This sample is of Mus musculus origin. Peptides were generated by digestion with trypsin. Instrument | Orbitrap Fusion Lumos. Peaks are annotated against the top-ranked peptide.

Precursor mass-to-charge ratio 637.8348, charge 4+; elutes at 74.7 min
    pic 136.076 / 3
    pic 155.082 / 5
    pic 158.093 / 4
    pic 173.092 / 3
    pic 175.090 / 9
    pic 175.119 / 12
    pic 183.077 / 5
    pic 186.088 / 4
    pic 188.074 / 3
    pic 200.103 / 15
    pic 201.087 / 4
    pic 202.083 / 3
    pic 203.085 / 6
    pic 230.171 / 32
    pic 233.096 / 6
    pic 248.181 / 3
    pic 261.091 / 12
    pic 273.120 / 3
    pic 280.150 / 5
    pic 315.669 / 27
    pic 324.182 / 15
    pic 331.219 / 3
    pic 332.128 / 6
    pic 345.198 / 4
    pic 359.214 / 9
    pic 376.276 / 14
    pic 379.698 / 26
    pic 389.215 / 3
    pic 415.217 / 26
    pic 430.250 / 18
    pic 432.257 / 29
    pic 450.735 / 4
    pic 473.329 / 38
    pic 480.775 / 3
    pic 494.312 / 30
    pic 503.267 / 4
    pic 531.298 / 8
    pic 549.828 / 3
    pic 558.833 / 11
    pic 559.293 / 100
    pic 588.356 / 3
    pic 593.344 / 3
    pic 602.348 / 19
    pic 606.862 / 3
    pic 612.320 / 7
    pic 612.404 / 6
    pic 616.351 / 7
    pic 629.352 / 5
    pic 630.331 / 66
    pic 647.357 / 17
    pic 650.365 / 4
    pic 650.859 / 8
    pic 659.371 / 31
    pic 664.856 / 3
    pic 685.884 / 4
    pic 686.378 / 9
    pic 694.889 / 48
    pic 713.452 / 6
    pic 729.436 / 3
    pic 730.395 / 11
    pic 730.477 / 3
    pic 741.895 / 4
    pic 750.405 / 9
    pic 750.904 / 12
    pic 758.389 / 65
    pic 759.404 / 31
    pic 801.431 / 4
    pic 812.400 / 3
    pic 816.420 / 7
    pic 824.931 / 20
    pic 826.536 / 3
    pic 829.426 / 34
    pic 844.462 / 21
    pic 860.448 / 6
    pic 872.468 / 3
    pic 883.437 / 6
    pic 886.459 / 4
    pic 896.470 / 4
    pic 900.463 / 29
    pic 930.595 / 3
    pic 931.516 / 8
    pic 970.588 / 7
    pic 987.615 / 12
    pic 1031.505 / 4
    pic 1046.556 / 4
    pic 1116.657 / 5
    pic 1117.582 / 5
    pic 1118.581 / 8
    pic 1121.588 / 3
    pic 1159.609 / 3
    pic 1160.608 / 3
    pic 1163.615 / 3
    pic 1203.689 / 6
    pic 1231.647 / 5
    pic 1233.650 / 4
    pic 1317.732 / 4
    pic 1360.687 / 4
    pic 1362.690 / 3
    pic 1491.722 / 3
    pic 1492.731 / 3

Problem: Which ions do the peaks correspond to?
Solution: 158.093 -> internal AN-CO; 173.092 -> internal AE-CO; 175.090 -> internal AM-CO; 183.077 -> internal AE-H2O; 186.088 -> internal AN; 200.103 -> internal AQ; 201.087 -> internal AE; 202.083 -> internal NS; 203.085 -> internal AM; 230.171 -> intact tag; 233.096 -> internal ME-CO; 261.091 -> internal ME; 273.120 -> internal ANS; 331.219 -> a1; 332.128 -> internal AME; 359.214 -> b1; 376.276 -> y1; 430.250 -> b2; 473.329 -> y2; 494.312 -> y7 2+; 531.298 -> a3; 549.828 -> y8-H2O 2+; 558.833 -> y8 2+; 559.293 -> b3; 593.344 -> y9-H2O 2+; 602.348 -> y9 2+; 612.320 -> b4-H2O; 612.404 -> y3-NH3; 630.331 -> b4; 650.365 -> y10-H2O 2+; 650.859 -> y10-NH3 2+; 659.371 -> y10 2+; 685.884 -> y11-H2O 2+; 686.378 -> y11-NH3 2+; 694.889 -> y11 2+; 713.452 -> y4-NH3; 730.395 -> a5; 730.477 -> y4; 750.405 -> y12-H2O 2+; 750.904 -> y12-NH3 2+; 758.389 -> b5; 759.404 -> y12 2+; 801.431 -> a6; 812.400 -> b6-NH3; 816.420 -> y13-NH3 2+; 824.931 -> y13 2+; 826.536 -> y5-NH3; 829.426 -> b6; 860.448 -> y14 2+; 872.468 -> a7; 883.437 -> b7-NH3; 900.463 -> b7; 930.595 -> y6; 970.588 -> y7-NH3; 987.615 -> y7; 1031.505 -> b8; 1116.657 -> y8; 1203.689 -> y9; 1317.732 -> y10

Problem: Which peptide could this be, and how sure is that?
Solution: [TMT6plex]-EAEAQAAMEANSEGSLTRPK[TMT6plex]
Confidence: 0.99
Next best: none found

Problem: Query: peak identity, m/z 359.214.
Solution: The peak at m/z 359.214 comes from b1, that is, the first residue (E), charge 1+.

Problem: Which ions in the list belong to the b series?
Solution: b1, b2, b3, b4, b5, b6, b7 and b8.